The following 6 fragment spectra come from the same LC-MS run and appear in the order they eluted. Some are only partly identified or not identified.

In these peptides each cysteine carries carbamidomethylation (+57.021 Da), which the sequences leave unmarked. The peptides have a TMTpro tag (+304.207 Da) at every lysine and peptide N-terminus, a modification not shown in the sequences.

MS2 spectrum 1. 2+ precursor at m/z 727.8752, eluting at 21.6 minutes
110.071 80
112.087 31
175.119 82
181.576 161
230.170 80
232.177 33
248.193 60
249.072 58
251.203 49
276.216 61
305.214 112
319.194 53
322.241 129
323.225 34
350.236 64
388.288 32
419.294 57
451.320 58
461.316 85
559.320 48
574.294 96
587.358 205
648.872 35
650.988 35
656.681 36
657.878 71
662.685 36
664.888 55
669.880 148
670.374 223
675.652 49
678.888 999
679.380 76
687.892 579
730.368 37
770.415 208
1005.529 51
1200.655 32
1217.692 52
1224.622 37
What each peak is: y_1 175.119, y_6 574.294, y_8 770.415, b_1 461.316, b_3-H3PO4 587.358, parent-H3PO4++ 678.888, immonium R-NH3 112.087, intact tag 305.214
Candidate: RGS[+79.9663]PVPASSGR (confidence 90%)
Protein: Ribosomal protein S6 kinase alpha-4 (Rps6ka4, Q9Z2B9)

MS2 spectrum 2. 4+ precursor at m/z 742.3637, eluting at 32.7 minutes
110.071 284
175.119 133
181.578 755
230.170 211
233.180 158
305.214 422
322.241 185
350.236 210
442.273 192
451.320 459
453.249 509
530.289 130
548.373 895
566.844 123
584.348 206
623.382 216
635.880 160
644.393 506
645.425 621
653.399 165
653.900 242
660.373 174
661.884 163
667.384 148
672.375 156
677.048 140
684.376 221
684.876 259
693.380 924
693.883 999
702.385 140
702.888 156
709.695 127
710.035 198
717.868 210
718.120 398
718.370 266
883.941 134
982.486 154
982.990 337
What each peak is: y_1 451.320, y_2 548.373, y_14++ 982.486, b_1 442.273, b_3 584.348, b_4-H2O 667.384, b_6-H3PO4++ 453.249, parent-H3PO4++++ 717.868, immonium H 110.071, intact tag 305.214, parent-H3PO4++++ 13C 718.120, parent-H3PO4++++ 13C2 718.370, y_14++ 13C 982.990
Candidate: HAATHT[+79.9663]PTDCTEEVREAQPK (confidence 65%); alternatively HAAT[+79.9663]HTPTDCTEEVREAQPK (confidence 25%)
The site of the modification is ambiguous.

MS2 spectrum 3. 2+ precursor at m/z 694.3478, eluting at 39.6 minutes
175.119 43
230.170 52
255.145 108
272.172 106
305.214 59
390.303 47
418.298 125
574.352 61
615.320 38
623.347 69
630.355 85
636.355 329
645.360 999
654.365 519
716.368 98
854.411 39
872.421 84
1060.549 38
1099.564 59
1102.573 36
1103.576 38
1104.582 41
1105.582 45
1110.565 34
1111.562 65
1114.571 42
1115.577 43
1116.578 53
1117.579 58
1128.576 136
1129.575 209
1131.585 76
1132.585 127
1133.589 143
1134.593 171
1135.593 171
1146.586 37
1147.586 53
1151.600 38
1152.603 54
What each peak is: y_1 175.119, y_2 272.172, y_6 615.320, y_7 716.368, b_1 418.298, y_2-NH3 255.145, y_9-H3PO4 872.421, b_3-H3PO4 574.352, a_1 390.303, parent-H3PO4++ 645.360, intact tag 305.214
Candidate: LSS[+79.9663]TGGQTPR (confidence 80%); alternatively LS[+79.9663]STGGQTPR (confidence 20%)
The site of the modification is ambiguous.
Protein: Protein IWS1 homolog (Iws1, Q8C1D8)

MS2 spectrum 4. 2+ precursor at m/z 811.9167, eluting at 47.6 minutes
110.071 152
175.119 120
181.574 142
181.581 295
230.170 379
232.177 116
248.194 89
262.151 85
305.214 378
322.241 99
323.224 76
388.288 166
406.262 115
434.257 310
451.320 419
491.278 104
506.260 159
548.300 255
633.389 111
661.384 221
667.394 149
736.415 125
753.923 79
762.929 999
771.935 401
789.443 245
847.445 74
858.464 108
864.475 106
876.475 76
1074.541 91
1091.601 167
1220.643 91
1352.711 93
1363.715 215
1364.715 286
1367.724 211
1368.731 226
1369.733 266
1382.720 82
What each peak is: y_1 451.320, y_3 667.394, b_1 434.257, b_2 491.278, b_3 548.300, b_4 661.384, b_5 789.443, y_4-H3PO4 736.415, y_5-H3PO4 864.475, y_8-H3PO4 1091.601, b_6-H3PO4 858.464, b_8-H3PO4 1074.541, a_1 406.262, a_4 633.389, parent-H3PO4++ 762.929, intact tag 305.214
Candidate: EGGIQS[+79.9663]SEK (confidence 85%); alternatively EGGIQSS[+79.9663]EK (confidence 10%)
The site of the modification is ambiguous.
Protein: Trafficking protein particle complex 8 (Trappc8, A0A286YCX6)

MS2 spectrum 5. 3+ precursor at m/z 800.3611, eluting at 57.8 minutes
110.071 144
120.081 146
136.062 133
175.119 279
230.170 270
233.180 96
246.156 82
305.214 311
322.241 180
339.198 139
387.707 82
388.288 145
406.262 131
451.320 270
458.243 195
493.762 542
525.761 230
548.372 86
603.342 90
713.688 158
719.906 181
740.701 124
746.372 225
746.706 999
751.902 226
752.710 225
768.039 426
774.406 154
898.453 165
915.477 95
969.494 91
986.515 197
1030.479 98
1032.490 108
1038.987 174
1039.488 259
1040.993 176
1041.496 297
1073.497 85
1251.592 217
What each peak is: y_1 175.119, y_9++ 525.761, b_1 406.262, y_8-CH4SO 915.477, y_9-CH4SO 986.515, y_9-H2O 1032.490, y_9-CH4SO++ 493.762, b_3-H3PO4 603.342, b_5-H3PO4 774.406, b_9-H3PO4 1251.592, immonium F 120.081, intact tag 305.214
Candidate: TQS[+79.9663]GNFNTDAPGM[+15.9949]AEFRR (confidence 80%); alternatively T[+79.9663]QSGNFNTDAPGM[+15.9949]AEFRR (confidence 5%)
The site of the modification is ambiguous.
Protein: Liprin-beta-2 (Ppfibp2, O35711)

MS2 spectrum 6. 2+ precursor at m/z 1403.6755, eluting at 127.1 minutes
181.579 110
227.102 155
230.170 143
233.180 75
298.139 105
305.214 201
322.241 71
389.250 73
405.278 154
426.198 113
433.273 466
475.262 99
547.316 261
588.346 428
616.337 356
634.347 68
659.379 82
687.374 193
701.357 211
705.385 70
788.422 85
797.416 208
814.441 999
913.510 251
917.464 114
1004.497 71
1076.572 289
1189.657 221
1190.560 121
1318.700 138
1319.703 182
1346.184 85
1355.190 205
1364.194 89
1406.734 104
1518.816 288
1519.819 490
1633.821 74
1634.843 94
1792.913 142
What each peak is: y_3 389.250, y_5 588.346, y_7 814.441, y_8 913.510, y_9 1076.572, y_10 1189.657, y_11 1318.700, y_13 1518.816, b_1 433.273, b_2 547.316, b_3 634.347, b_4 705.385, y_7-NH3 797.416, b_3-H2O 616.337, b_4-H2O 687.374, b_5-H3PO4 788.422, b_6-H3PO4 917.464, b_7-H3PO4 1004.497, b_9-H3PO4 1190.560, a_1 405.278, internal PE 227.102, internal PEA 298.139, internal PEAQ 426.198, intact tag 305.214, y_11 13C 1319.703, y_13 13C 1519.819
Candidate: QNSAT[+79.9663]ESADSIEIYVPEAQTRL (confidence 55%); alternatively QNSATES[+79.9663]ADSIEIYVPEAQTRL (confidence 35%); alternatively QNS[+79.9663]ATESADSIEIYVPEAQTRL (confidence 5%)
The site of the modification is ambiguous.
Protein: Disks large-associated protein 4 (Dlgap4, B1AZP2)

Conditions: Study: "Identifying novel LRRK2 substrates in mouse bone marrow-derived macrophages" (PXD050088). The analysed material came from Mus musculus. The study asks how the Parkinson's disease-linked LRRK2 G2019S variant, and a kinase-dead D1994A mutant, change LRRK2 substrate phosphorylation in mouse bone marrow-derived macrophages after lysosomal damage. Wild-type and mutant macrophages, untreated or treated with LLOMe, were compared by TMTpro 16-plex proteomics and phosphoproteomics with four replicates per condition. The sample: material: bone marrow-derived macrophages. Protease: trypsin. Spectra were acquired by HCD fragmentation; the instrument was Orbitrap Eclipse.